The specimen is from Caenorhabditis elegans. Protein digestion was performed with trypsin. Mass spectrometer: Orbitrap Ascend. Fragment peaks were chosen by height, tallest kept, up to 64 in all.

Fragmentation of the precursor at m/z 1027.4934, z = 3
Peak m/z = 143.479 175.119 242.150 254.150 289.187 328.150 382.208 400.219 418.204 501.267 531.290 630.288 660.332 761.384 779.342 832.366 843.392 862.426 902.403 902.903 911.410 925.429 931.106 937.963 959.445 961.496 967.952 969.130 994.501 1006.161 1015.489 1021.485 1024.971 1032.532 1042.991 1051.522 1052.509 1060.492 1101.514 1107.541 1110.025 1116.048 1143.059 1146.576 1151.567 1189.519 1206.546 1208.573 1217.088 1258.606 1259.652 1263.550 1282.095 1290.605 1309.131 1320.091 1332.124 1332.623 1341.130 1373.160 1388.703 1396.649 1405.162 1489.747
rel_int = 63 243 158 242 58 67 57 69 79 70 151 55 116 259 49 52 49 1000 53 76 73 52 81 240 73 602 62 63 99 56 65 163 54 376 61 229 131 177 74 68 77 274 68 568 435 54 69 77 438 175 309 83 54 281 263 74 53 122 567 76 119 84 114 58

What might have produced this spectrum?
  GTLQTM(+15.99)MAENIRDNTELNAVTTELQDR, near certain, 98%

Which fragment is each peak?
175.119: y1
242.150: internal LQ
254.150: b3-18
382.208: b4-18
400.219: b4
418.204: y3
501.267: b5
531.290: y4
630.288: b6-18
660.332: y5
761.384: y6
779.342: b7
832.366: b8-18
862.426: y7
902.403: b16-18^2
902.903: b16-17^2
911.410: b16^2
937.963: y16^2
959.445: b17-17^2
961.496: y8
967.952: b17^2
994.501: y17^2
1006.161: precursor-64^3
1021.485: precursor-18^3
1024.971: b18^2
1032.532: y9
1051.522: y18^2
1060.492: b19^2
1101.514: b20-17^2
1107.541: y19-17^2
1110.025: b20^2
1116.048: y19^2
1143.059: y20-17^2
1146.576: y10
1151.567: y20^2
1189.519: b11-17
1206.546: b11
1208.573: y21-17^2
1217.088: y21^2
1258.606: y22-64^2
1259.652: y11
1282.095: y22-17^2
1290.605: y22^2
1309.131: y23-64^2
1332.124: b24^2
1332.623: y23-17^2
1341.130: y23^2
1373.160: y24-64^2
1388.703: y12
1396.649: y24-17^2
1405.162: y24^2
1489.747: y13

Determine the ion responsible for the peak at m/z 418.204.
It is y3 at m/z 418.204: the last 3 residues (QDR), charge 1+.

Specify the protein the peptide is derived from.
Chromosome condensation protein dpy-27 (dpy-27, P48996), residues 534 to 560.

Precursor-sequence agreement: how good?
The calculated m/z comes out at 1027.4923, for an error of +1.1 ppm.

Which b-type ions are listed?
b4, b5, b7, b11, b16, b17, b18, b19, b20 and b24.